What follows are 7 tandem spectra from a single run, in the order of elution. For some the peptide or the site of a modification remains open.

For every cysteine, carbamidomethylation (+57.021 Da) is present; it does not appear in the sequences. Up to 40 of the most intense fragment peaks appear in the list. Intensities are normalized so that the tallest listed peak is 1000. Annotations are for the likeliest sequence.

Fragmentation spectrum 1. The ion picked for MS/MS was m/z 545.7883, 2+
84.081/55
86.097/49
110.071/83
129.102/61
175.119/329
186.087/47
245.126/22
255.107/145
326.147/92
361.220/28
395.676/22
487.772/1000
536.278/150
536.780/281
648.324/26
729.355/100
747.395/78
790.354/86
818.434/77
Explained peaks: 175.119 (y1 +R), 361.220 (y3 +VS), 648.324 (y6 +GTE), 747.395 (y7 +V), 818.434 (y8 +A), 487.772 (y9++ +R), 729.355 (b7), 245.126 (y2-NH3), 255.107 (b2-NH3), 326.147 (b3-NH3), 536.278 (precursor-H2O++), 536.780 (precursor-NH3++)
Candidate: DRAVGTEVSR with an M+1 precursor
Match confidence: 0.99
Alternative assignments: n/a
Calculated monoisotopic mass: 1088.5574 Da
Source protein: Signal recognition particle protein (ffh, Q88MV7)
Measured neutral mass: 1089.562 Da (M+1 peak)
Residues whose order the peaks leave open: G5-E7, V8-S9

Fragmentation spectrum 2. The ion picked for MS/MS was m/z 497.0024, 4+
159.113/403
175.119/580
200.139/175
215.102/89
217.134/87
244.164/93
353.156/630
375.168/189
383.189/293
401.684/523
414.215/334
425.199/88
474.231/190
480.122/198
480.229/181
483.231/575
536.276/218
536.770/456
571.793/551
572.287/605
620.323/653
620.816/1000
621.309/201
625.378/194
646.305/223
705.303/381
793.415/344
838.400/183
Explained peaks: 175.119 (y1 +R), 480.229 (y7++), 536.770 (y8++ +L), 572.287 (y9++ +A), 620.816 (y10++ +P), 414.215 (y10+++), 646.305 (b6), 159.113 (a2)
Candidate: SVEKSDVPALQN[Deamidated]CPQRR
Match confidence: 0.40
Alternative assignments: SVEKSDVPALQNCPQ[Deamidated]RR 0.25; SVEKSDVPALQ[Deamidated]NCPQRR 0.25
Localization is not certain.
Source protein: Small ribosomal subunit protein uS12 (rpsL, Q88QP0)
Measured neutral mass: 1983.980 Da

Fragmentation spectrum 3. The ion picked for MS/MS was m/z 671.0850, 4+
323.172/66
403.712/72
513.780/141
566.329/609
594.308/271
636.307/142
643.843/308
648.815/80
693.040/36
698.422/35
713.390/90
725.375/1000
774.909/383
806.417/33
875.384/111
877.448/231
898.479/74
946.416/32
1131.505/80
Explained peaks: 594.308 (y10++), 643.843 (y11++ +V), 725.375 (y12++ +Y), 774.909 (y13++ +V), 875.384 (b7), 946.416 (b8 +A), 1131.505 (b10 +GQ), 713.390 (y6-H2O)
Candidate: IPAWYDEAGQVYVGRNEEEVRAK with an M+2 precursor
Match confidence: 0.90
Alternative assignments: n/a
Calculated monoisotopic mass: 2678.3089 Da
Source protein: Valine--tRNA ligase (valS, Q88P76)
Measured neutral mass: 2680.311 Da (M+2 peak)
Residues whose order the peaks leave open: I1-E7, G9-Q10, G14-K23

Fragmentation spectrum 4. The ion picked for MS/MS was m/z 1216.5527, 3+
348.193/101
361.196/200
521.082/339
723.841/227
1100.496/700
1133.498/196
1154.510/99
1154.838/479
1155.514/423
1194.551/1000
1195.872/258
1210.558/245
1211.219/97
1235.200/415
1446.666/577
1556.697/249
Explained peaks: 361.196 (y2 +WR), 1446.666 (y12), 723.841 (y12++), 1556.697 (y26++), 1154.510 (y28+++ +YW), 348.193 (b3 +AIY), 1100.496 (b18++), 1194.551 (precursor-CH4SO+++), 1154.838 (y28+++ isotope)
Candidate: AIYWNDDDKGTTYREEEIPADM[Oxidation]VELANEWR with an M+2 precursor
Match confidence: 0.60
Alternative assignments: n/a
Measured neutral mass: 3646.636 Da (M+2 peak)

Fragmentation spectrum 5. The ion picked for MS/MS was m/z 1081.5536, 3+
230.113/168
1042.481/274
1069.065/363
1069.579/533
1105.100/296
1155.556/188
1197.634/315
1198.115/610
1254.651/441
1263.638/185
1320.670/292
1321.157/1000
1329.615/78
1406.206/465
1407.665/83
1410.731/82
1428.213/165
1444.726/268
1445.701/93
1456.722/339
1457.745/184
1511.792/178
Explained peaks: 1445.701 (y12), 1069.579 (y19++), 1105.100 (y20++ +A), 1198.115 (y22++ +GE), 1263.638 (y23++ +M), 1321.157 (y24++ +D), 1406.206 (y26++ +GI), 1456.722 (y27++ +T), 230.113 (b3 +GAT), 1254.651 (y23-H2O++)
Candidate: GATVTGIDMGEAPLAVAQLHQLESGVEVEYR with an M+2 precursor
Match confidence: 0.90
Alternative assignments: n/a
Calculated monoisotopic mass: 3239.6132 Da
Measured neutral mass: 3241.639 Da (M+2 peak)
Residues whose order the peaks leave open: G1-T3, G6-I7, G10-E11, P13-L19, H20-R31

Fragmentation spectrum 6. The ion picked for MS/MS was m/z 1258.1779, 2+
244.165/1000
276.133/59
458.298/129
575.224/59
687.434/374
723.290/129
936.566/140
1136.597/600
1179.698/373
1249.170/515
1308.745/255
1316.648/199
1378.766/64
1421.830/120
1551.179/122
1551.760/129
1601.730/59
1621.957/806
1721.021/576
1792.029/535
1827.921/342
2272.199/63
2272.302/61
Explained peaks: 244.165 (y2 +PK), 458.298 (y4 +TL), 687.434 (y6 +KT), 1179.698 (y10), 1308.745 (y11 +E), 1421.830 (y12 +I), 1621.957 (y14 +SL), 1721.021 (y15 +V), 1792.029 (y16 +A), 723.290 (b6), 1601.730 (b14), 1827.921 (b16 +LI), 575.224 (b5-NH3), 1249.170 (precursor-NH3++), 276.133 (int(FQ))
Candidate: AMFQNMAVSLIEHELIKTTLPK with an M+1 precursor
Match confidence: 0.90
Alternative assignments: n/a
Calculated monoisotopic mass: 2513.3386 Da
Source protein: Large ribosomal subunit protein bL17 (rplQ, Q88QL0)
Measured neutral mass: 2514.341 Da (M+1 peak)
Residues whose order the peaks leave open: A1-M6, S9-L10, H13-E14, K17-T18, T19-L20, P21-K22

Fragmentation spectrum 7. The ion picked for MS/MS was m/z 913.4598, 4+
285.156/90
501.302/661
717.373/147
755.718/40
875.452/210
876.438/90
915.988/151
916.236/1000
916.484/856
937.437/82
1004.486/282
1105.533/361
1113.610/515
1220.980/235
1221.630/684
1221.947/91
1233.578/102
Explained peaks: 501.302 (y5), 717.373 (y7 +SE), 875.452 (y9 +SA), 1004.486 (y10 +E), 1105.533 (y11 +T), 1233.578 (y12 +Q)
Candidate: AVQDLLSQDEIDALLHGVDDGLVQTESASEPGSIK with an M+1 precursor
Match confidence: 0.60
Alternative assignments: n/a
Measured neutral mass: 3649.810 Da (M+1 peak)

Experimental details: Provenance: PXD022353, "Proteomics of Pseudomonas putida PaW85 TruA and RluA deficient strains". The origin of the sample is Pseudomonas putida KT2440. Experimental condition: strain: PaW85 (KT2440 isogenic); material: whole cells; genotype: truA deletion; medium: M9 glucose + casamino acids; time: mid-log phase. The enzyme used for digestion was trypsin. These spectra were measured on LTQ Orbitrap XL.